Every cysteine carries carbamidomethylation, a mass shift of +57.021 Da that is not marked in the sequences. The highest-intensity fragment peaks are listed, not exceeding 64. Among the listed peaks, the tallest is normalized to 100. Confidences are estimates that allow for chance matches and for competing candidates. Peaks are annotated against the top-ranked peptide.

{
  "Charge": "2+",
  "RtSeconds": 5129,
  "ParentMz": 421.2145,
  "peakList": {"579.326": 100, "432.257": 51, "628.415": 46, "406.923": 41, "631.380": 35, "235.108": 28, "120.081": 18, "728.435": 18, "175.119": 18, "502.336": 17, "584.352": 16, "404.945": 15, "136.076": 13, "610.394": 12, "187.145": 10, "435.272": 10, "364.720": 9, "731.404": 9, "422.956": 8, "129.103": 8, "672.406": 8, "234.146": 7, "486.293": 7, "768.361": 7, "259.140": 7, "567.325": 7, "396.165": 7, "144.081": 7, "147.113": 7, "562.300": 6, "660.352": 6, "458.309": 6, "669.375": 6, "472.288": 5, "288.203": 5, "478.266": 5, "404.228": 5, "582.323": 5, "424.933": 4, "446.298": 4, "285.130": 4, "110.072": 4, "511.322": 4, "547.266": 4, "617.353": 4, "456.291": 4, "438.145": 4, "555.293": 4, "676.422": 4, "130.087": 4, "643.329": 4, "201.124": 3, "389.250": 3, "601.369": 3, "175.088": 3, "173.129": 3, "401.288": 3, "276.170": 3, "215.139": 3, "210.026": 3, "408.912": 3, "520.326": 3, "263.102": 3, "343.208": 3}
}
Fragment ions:
y1 +R	175.119
y2 +T	276.170
y4 +GV	432.257
y5 +F	579.326
b2 +DF	263.102
y2-17	259.140
y5-17	562.300
a2	235.108
Imm-F	120.081
Suggested sequence: DFFGVTR
P(correct): 90%
Molecular formula: C39H56N10O11 | Monoisotopic mass: 840.4130 Da | Error: +1.7 ppm | Explained intensity: 34% | Bond coverage: 4 of 6 | Neutral mass: 840.414 Da

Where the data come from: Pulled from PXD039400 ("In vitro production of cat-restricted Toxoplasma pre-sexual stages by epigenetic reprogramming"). Species listed for the study: Homo sapiens and Toxoplasma gondii RH. The sample: strain: RH AP2XII-1 mAID / AP2XI-2 mAID; material: infected human foreskin fibroblast cells; genotype: AP2XII-1 and AP2XI-2 conditional double knockdown (auxin-inducible degron); treatment: indole-3-acetic acid (AP2 depletion); time: 48 h; medium: DMEM with 10% fetal bovine serum. The peptides result from digestion with trypsin. Spectra were acquired on Q Exactive HF.